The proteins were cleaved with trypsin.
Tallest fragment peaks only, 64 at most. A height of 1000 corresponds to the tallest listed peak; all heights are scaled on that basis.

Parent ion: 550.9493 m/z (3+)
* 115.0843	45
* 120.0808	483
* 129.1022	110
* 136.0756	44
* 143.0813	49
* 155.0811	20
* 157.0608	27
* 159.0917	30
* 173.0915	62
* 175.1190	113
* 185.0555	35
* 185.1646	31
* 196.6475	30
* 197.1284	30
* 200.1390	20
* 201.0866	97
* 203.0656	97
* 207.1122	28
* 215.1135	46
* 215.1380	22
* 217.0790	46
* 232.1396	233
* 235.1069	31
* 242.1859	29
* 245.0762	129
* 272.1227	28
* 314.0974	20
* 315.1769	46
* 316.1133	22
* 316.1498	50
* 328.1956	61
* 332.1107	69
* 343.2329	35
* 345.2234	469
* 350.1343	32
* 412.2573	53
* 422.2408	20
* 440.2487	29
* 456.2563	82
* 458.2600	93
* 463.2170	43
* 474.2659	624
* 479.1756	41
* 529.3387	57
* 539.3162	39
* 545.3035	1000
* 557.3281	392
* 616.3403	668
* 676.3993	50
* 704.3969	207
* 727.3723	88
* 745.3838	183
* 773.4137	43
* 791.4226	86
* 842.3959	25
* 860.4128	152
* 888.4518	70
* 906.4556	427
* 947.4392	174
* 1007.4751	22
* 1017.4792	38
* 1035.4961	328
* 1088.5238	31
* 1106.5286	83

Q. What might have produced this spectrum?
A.
1. KLTDVFSDEAAELGR (99%)

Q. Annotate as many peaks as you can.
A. y5 = 545.3035, y6 = 616.3403, y4 = 474.2659, imm. F = 120.0808, y3 = 345.2234, b8 = 906.4556, b5 = 557.3281, b9 = 1035.4961, y2 = 232.1396, b6 = 704.3969, y7 = 745.3838, y9 = 947.4392, y8 = 860.4128, internal-DE = 245.0762, y1 = 175.1190, internal-SD = 203.0656, internal-EA = 201.0866, b4 = 458.2600, y7-H2O = 727.3723, b7 = 791.4226, b10 = 1106.5286, y4-H2O = 456.2563, b8-H2O = 888.4518, internal-SDE = 332.1107, internal-EA-CO = 173.0915, y3-NH3 = 328.1956, internal-TDV = 316.1498, a6 = 676.3993, internal-AA = 143.0813, y2-NH3 = 215.1135, b7-H2O = 773.4137, internal-TDVF = 463.2170, internal-FSDE = 479.1756, b5-H2O = 539.3162, b9-H2O = 1017.4792, internal-SD-H2O = 185.0555, b3 = 343.2329, internal-FSD = 350.1343, b10-H2O = 1088.5238, internal-FS = 235.1069, internal-LT-H2O = 197.1284, b2 = 242.1859, b4-H2O = 440.2487, internal-FS-CO = 207.1122, internal-EAA = 272.1227, y8-H2O = 842.3959, internal-LT = 215.1380, internal-DEA = 316.1133, internal-SDE-H2O = 314.0974